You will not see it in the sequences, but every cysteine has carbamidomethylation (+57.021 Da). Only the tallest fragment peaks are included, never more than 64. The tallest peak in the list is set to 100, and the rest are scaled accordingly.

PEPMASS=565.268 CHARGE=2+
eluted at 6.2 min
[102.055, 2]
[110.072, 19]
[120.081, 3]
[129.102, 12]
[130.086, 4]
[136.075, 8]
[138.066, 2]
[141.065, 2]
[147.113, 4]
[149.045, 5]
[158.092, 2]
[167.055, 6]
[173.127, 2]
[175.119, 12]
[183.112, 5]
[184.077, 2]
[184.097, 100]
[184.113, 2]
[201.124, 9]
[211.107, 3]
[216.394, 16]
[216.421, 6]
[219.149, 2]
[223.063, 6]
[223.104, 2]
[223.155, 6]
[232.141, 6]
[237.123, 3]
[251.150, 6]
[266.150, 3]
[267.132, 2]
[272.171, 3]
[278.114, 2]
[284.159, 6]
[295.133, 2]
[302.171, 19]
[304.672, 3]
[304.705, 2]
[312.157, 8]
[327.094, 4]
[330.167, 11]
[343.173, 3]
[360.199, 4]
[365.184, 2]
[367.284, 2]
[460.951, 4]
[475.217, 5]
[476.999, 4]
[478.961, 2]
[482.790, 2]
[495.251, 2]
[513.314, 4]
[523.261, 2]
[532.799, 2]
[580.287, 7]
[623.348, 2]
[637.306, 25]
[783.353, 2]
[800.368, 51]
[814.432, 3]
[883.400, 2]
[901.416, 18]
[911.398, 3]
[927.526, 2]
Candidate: K(succ)TYGGYQGR (very strong)
Modifications: succinylation on K1 | Chemical formula: C49H72N14O17 | Monoisotopic mass: 1128.5200 Da | Species: Mus musculus | Order taken from the database: none
Peak annotations:
[102.055, 2] [unknown]
[110.072, 19] [unknown]
[120.081, 3] [unknown]
[129.102, 12] [unknown]
[130.086, 4] [unknown]
[136.075, 8] [Y immonium]
[138.066, 2] [unknown]
[141.065, 2] [unknown]
[147.113, 4] [unknown]
[149.045, 5] [unknown]
[158.092, 2] [y1-17]
[167.055, 6] [unknown]
[173.127, 2] [unknown]
[175.119, 12] [y1]
[183.112, 5] [unknown]
[184.077, 2] [unknown]
[184.097, 100] [unknown]
[184.113, 2] [unknown]
[201.124, 9] [a1]
[211.107, 3] [unknown]
[216.394, 16] [unknown]
[216.421, 6] [unknown]
[219.149, 2] [unknown]
[223.063, 6] [unknown]
[223.104, 2] [unknown]
[223.155, 6] [unknown]
[232.141, 6] [y2]
[237.123, 3] [unknown]
[251.150, 6] [unknown]
[266.150, 3] [unknown]
[267.132, 2] [unknown]
[272.171, 3] [unknown]
[278.114, 2] [YGG internal]
[284.159, 6] [unknown]
[295.133, 2] [b5-18^2]
[302.171, 19] [a2]
[304.672, 3] [unknown]
[304.705, 2] [unknown]
[312.157, 8] [b2-18]
[327.094, 4] [unknown]
[330.167, 11] [b2]
[343.173, 3] [y3-17]
[360.199, 4] [y3]
[365.184, 2] [unknown]
[367.284, 2] [unknown]
[460.951, 4] [unknown]
[475.217, 5] [b3-18]
[476.999, 4] [unknown]
[478.961, 2] [unknown]
[482.790, 2] [unknown]
[495.251, 2] [unknown]
[513.314, 4] [unknown]
[523.261, 2] [y4]
[532.799, 2] [unknown]
[580.287, 7] [y5]
[623.348, 2] [unknown]
[637.306, 25] [y6]
[783.353, 2] [unknown]
[800.368, 51] [y7]
[814.432, 3] [unknown]
[883.400, 2] [y8-18]
[901.416, 18] [y8]
[911.398, 3] [unknown]
[927.526, 2] [unknown]

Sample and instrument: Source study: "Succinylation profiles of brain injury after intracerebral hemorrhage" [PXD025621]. Species: Mus musculus. Sample conditions: strain: C57BL/6; material: brain tissue; treatment: sham (saline injection); time: 3 days after surgery; extract: succinyllysine-enriched peptides. Protein cleavage by trypsin. Fragment spectra were generated by HCD and measured on Q Exactive HF.